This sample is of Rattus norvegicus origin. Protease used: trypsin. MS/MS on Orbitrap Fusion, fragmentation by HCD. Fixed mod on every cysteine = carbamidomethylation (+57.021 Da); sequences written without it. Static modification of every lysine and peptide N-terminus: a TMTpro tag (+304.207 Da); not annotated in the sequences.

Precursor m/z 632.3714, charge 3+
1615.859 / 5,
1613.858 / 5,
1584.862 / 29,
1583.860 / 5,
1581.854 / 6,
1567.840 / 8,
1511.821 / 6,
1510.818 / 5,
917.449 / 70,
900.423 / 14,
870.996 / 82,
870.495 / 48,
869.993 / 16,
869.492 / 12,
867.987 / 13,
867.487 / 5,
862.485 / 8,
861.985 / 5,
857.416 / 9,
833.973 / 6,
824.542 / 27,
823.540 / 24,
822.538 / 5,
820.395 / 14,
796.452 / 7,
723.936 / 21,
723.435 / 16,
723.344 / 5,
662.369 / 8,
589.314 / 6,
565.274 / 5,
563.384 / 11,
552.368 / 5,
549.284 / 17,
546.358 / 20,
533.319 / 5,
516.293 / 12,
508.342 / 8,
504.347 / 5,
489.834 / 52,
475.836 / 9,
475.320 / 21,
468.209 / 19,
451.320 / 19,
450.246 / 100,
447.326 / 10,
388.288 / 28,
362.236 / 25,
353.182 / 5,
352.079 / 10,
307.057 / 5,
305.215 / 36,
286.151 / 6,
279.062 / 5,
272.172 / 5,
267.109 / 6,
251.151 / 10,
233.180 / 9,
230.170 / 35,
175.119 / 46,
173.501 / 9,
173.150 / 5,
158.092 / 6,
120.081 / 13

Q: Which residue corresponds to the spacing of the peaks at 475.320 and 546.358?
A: The gap is 71.038, which matches alanine (A), residue mass 71.037.

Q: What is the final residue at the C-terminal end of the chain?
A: It is arginine (R).

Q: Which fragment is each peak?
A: {"175.119": "y1 +R", "450.246": "y3 +FQ", "565.274": "y4 +D", "723.344": "y6 +SA", "820.395": "y7 +P", "917.449": "y8 +P", "362.236": "b1 +G", "475.320": "b2 +I", "546.358": "b3 +A", "489.834": "b4++ +K", "723.435": "b9++", "158.092": "y1-NH3", "286.151": "y2-NH3", "900.423": "y8-NH3", "447.326": "a2", "353.182": "int. PPSA", "468.209": "int. PPSAD", "120.081": "immonium F", "305.215": "whole tag", "723.936": "b9++ iso1"}

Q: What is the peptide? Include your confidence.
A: GIAKPPSADFQR
How sure: 0.99

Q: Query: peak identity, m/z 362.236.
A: m/z 362.236, ion b1, the first residue (G), charge 1+.